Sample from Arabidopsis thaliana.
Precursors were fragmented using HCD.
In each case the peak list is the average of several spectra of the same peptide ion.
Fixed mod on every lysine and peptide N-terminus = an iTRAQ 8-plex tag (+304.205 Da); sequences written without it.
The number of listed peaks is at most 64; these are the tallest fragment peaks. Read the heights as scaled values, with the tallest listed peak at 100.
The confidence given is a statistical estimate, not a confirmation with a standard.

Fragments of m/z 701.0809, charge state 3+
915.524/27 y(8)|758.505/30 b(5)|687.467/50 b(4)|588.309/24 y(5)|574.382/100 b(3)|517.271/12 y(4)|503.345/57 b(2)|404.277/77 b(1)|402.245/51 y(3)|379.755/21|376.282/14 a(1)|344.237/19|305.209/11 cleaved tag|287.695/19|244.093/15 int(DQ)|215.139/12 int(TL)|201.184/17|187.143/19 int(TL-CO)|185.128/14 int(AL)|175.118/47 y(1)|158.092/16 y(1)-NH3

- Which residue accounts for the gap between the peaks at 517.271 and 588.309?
  They sit 71.038 apart, and that matches alanine (A) (residue mass 71.037).

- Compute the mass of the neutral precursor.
  The neutral mass is 2100.221 Da, from (m/z − 1.00728) × 3.

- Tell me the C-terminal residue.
  R, arginine.

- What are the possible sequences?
  VVALAAGSNVTLLADQVR
Assignment confidence: confident, 99%

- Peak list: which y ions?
  y1, y3, y4, y5 and y8.

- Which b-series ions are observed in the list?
  b1, b2, b3, b4 and b5.

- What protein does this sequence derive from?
  1-deoxy-D-xylulose 5-phosphate reductoisomerase, chloroplastic (DXR, Q9XFS9), residues 109 to 126.